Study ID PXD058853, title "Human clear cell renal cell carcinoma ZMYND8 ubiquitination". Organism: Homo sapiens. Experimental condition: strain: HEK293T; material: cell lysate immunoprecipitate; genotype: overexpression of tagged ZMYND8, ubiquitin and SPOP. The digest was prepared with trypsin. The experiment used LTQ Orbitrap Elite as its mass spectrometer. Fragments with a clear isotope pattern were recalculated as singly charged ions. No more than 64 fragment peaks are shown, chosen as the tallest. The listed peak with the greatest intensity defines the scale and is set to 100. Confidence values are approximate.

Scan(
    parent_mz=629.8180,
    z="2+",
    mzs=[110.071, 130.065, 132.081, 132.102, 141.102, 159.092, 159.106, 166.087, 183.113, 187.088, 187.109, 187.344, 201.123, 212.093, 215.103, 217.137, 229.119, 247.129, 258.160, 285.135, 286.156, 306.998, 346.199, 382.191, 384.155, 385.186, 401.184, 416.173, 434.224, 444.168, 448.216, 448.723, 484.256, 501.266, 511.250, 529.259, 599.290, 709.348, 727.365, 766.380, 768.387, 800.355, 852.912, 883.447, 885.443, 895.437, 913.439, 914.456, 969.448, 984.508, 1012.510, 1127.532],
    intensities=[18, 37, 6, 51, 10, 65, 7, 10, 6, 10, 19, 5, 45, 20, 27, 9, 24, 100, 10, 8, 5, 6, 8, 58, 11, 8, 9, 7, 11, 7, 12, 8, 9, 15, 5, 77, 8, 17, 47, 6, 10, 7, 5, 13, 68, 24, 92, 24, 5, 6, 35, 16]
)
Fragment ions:
110.071,immonium H
132.102,y1+
159.092,immonium W
187.109,internal VD-CO
215.103,internal VD
217.137,a2+
229.119,y2-H2O+
247.129,y2+
258.160,internal WV-CO
285.135,internal HF
286.156,internal WV
346.199,y3+
382.191,b3+
385.186,internal PTW
401.184,internal WVD
416.173,internal MHF
448.216,b7-H2O++
484.256,internal PTWV
501.266,a4+
511.250,b4-H2O+
529.259,b4+
709.348,b6-H2O+
727.365,b6+
885.443,a7+
895.437,b7-H2O+
913.439,b7+
984.508,a8+
1012.510,b8+
1127.532,b9+
Putative peptide: IMHFPTWVDL (confidence 0.99)
Modifications: none | Elemental formula: C61H87N13O14S | Theoretical neutral mass: 1257.6216 Da | Share of listed intensity explained: 75% | Bond coverage: 6 of 9 | Protein: ATP-dependent RNA helicase DDX1 (DDX1, Q92499) | Organism: Homo sapiens | Neutral mass: 1257.621 Da | Stretches of unproven order: I1-H3, P5-T6